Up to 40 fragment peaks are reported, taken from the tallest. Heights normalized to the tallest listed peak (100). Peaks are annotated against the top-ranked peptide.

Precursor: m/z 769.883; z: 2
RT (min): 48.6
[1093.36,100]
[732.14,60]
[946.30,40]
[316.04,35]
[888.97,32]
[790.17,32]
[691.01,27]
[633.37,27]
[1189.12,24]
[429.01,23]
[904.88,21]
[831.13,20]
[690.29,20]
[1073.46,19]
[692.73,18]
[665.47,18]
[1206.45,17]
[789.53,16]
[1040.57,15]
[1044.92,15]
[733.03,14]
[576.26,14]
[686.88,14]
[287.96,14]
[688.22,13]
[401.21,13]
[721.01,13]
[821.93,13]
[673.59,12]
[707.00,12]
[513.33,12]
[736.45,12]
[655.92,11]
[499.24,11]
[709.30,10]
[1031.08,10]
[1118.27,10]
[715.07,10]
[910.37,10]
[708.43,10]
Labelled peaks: 732.14 (y7); 946.30 (y9 +DV); 1093.36 (y10 +F); 316.04 (b2-NH3); 429.01 (b3-NH3); 576.26 (b4-NH3); 690.29 (b5-H2O); 790.17 (b6-NH3); 1206.45 (y11 or b10); 733.03 (y7 iso1)
Sequences that fit:
* [+57.0215]-QFIFDVVNEGGEK 0.25

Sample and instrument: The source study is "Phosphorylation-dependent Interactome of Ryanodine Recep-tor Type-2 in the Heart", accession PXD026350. Organism: Mus musculus. The sample: material: heart ventricle lysate. Proteolysis was carried out with trypsin. Instrument and fragmentation method: LTQ Orbitrap Discovery, CID. The fragment scans are low resolution (about ±0.5 m/z).